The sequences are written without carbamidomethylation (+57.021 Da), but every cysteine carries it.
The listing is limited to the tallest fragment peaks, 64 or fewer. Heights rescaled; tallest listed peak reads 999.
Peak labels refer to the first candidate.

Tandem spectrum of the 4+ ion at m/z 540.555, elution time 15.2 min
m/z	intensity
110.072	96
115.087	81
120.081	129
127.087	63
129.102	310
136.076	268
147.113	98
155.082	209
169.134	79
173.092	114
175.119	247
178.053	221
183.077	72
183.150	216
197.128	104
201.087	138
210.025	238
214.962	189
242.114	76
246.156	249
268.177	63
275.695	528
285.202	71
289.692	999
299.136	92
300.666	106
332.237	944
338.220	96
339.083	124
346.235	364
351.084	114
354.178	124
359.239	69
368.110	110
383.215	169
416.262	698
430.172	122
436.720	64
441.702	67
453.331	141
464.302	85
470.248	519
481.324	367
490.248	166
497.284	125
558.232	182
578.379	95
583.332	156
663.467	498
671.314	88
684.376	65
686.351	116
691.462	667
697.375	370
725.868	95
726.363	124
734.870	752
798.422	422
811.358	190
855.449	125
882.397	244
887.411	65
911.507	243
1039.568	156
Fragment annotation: 175.119: y1 +R, 246.156: y2 +A, 383.215: y3 +H, 470.248: y4 +S, 583.332: y5 +I, 697.375: y6 +N, 798.422: y7 +T, 911.507: y8 +L, 1039.568: y9 +Q, 686.351: y13²⁺, 734.870: y14²⁺ +P, 490.248: y14³⁺, 285.202: b2 +KR, 481.324: b4 +PV, 578.379: b5 +P, 289.692: b5²⁺, 691.462: b6 +I, 346.235: b6²⁺, 725.868: y14-H2O²⁺, 726.363: y14-NH3²⁺, 268.177: b2-NH3, 464.302: b4-NH3, 453.331: a4, 663.467: a6, 127.087: internal PG-CO, 155.082: internal PG, 169.134: internal PV-CO, 197.128: internal PV, 242.114: internal PGS, 299.136: internal PGSG, 558.232: internal PGSGMQ, 110.072: immonium H
Proposed peptides:
1. KRPVPIPGSGMQLTNISHAR, probability 0.99
Mods: none
Calculated monoisotopic mass: 2158.1793 Da
Share of listed intensity explained: 57%
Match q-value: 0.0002
Source protein: NAD-dependent epimerase/dehydratase domain-containing protein (LOC100829026, I1H2M6)
Taxon: Brachypodium distachyon
Neutral mass: 2158.191 Da
Order taken from the database: K1-R2, P3-V4, G8-M11

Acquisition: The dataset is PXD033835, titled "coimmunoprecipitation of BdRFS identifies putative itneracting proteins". The sample comes from Brachypodium distachyon. The study looks for proteins that interact with the Brachypodium distachyon Regulator of Stress and Flowering protein (BdRFS) in healthy leaf tissue. An N-terminally His-SUMO-tagged BdRFS, truncated by its first 45 residues to make it soluble, was used as bait for co-immunoprecipitation, and the eluted proteins were identified by LC-MS/MS. Sample conditions: material: leaf; health: healthy; extract: co-immunoprecipitation eluate, in-gel trypsin digest. Cleavage enzyme: trypsin. Fragmentation was carried out by HCD, with Q Exactive HF as the instrument.